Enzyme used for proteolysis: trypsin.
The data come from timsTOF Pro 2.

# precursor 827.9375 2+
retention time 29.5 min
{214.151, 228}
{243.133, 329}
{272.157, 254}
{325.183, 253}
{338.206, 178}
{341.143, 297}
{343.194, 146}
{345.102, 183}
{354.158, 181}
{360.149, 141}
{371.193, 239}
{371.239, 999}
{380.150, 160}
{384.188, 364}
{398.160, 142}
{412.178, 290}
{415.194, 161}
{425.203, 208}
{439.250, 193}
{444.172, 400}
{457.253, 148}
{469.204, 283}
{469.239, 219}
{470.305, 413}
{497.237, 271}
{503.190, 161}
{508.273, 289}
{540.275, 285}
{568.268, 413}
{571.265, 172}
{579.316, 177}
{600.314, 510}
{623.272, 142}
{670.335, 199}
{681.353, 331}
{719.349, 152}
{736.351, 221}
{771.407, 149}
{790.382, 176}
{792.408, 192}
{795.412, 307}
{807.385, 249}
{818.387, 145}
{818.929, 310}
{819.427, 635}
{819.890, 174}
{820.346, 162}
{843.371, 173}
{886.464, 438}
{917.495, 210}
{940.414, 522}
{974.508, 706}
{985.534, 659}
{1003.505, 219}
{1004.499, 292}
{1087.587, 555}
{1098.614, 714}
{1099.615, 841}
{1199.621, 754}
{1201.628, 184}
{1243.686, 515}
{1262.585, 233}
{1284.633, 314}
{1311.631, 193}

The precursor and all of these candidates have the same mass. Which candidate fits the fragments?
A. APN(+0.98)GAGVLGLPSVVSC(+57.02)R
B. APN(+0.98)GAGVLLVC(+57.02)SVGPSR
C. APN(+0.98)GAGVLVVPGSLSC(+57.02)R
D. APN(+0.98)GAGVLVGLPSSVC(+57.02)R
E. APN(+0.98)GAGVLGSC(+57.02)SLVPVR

APN(+0.98)GAGVLGSC(+57.02)SLVPVR, choice E. b and y ions matched to peaks: 10 for A, 9 for B, 9 for C, 9 for D and 13 for E.

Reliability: strong, 95%
Marked peaks: {"341.143": "b4", "371.239": "y3", "384.188": "a5", "412.178": "b5", "469.204": "b6", "470.305": "y4", "540.275": "a7", "568.268": "b7", "681.353": "b8", "792.408": "y16^2", "807.385": "b10-H2O", "818.929": "prec-H2O^2", "819.427": "prec-NH3^2", "917.495": "y8", "974.508": "y9", "1087.587": "y10", "1243.686": "y12", "1284.633": "b14"}